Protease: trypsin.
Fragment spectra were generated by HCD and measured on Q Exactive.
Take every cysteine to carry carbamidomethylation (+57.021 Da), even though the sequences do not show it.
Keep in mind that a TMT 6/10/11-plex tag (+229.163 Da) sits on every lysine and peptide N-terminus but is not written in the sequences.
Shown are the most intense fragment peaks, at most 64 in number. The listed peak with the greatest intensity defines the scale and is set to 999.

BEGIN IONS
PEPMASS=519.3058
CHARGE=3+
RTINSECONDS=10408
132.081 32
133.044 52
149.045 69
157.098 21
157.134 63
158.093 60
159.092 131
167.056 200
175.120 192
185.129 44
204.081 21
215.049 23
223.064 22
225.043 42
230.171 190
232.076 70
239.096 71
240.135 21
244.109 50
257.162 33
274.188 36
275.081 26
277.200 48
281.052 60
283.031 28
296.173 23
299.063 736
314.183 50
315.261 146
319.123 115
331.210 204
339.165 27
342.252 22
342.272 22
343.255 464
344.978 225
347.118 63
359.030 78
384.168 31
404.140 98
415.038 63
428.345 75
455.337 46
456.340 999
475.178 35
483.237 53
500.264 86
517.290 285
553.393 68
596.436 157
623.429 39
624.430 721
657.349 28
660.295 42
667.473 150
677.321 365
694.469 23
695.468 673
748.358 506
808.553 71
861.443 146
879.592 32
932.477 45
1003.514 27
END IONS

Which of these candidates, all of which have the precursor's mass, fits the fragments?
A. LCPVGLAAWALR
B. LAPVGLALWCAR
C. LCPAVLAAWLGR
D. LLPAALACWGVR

Choose D, LLPAALACWGVR. The b and y ion matches total 2 for A, 2 for B, 2 for C and 17 for D.

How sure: 99%
Peak assignments: 133.044: imm. C(cam), 157.098: int. GV, 157.134: int. AL-CO, 158.093: y1-NH3, 159.092: imm. W, 175.120: y1, 185.129: int. AL, 204.081: int. AC-CO, 230.171: intact tag, 232.076: int. AC, 240.135: int. PAA, 244.109: int. WG, 257.162: y2-NH3, 274.188: y2, 314.183: y3-NH3, 315.261: a1, 319.123: int. CW-CO, 331.210: y3, 339.165: y5²⁺, 343.255: b1, 347.118: int. CW, 404.140: int. CWG, 428.345: a2, 456.340: b2, 475.178: int. ACWG, 500.264: y4-NH3, 517.290: y4, 553.393: b3, 596.436: a4, 624.430: b4, 660.295: y5-NH3, 667.473: a5, 677.321: y5, 695.468: b5, 748.358: y6, 808.553: b6, 861.443: y7, 879.592: b7, 932.477: y8, 1003.514: y9